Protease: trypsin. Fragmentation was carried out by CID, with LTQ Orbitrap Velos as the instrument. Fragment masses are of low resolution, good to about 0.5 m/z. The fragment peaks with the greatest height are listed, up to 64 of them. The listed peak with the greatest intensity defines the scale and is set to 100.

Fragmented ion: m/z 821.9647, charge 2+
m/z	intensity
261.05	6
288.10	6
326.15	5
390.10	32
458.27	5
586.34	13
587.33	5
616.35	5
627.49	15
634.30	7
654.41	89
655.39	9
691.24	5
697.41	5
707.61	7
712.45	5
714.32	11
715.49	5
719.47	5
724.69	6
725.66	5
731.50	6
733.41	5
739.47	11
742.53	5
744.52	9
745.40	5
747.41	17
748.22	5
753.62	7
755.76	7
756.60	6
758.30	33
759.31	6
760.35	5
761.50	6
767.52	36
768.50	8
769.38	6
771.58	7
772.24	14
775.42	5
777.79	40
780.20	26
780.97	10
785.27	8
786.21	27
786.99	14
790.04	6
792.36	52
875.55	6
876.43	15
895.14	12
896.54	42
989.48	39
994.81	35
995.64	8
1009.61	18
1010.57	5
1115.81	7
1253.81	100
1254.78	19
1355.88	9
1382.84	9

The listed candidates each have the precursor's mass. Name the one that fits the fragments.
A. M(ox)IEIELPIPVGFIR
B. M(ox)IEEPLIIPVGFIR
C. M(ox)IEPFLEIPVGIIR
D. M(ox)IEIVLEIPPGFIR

Selected: C, M(ox)IEPFLEIPVGIIR. Matched ions (b and y): 9 for A, 10 for B, 16 for C and 9 for D.

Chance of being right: 99%
Peak assignments:
b2 261.05
y2 288.10
b3 390.10
y4 458.27
b5-H2O 616.35
y11²⁺ 627.49
b5 634.30
y6 654.41
y6 iso1 655.39
a6 719.47
y13-H2O²⁺ 739.47
b6 747.41
b6 iso1 748.22
y7 767.52
y7 iso1 768.50
b7 876.43
y8 896.54
b8 989.48
y9 1009.61
y9 iso1 1010.57
y11 1253.81
y11 iso1 1254.78
b12 1355.88
y12 1382.84